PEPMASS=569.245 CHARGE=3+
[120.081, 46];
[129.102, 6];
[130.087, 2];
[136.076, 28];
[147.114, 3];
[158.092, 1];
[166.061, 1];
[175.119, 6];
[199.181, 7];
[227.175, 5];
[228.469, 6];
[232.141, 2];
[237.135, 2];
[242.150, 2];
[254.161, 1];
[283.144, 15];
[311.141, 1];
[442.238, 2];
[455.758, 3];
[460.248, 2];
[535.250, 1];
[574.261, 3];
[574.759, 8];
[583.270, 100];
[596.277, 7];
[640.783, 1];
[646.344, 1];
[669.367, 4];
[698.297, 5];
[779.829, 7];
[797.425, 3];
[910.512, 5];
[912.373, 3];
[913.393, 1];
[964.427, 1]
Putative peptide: FYDDPRSNDGNSYR
ID confidence: very high, 99%
Mods: none | Matched intensity: 80% | Bonds covered: 7 of 13 | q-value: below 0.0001 | Protein match: NADH dehydrogenase [ubiquinone] 1 alpha subcomplex subunit 10, mitochondrial (NDUFA10, O95299) | Protein's organism: Homo sapiens | Residues whose order the peaks leave open: P5-R6, S7-D9, G10-Y13
Fragment annotation: 120.081: immonium F; 136.076: immonium Y; 158.092: y1-NH3; 175.119: y1; 254.161: int(PR); 283.144: a2; 311.141: b2; 574.261: y10-H2O^2; 574.759: y10-NH3^2; 583.270: y10^2; 596.277: y5; 640.783: y11^2; 698.297: y12^2; 779.829: y13^2; 912.373: y8

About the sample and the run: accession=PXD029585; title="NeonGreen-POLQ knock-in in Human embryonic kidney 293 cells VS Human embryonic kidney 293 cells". The sample under study is from Homo sapiens. Conditions of this sample: strain: HEK-293T; material: nuclear extract; extract: mNeonGreen-Trap immunoprecipitation. The protease used was trypsin. Spectra from Orbitrap Exploris 480, fragmentation method HCD.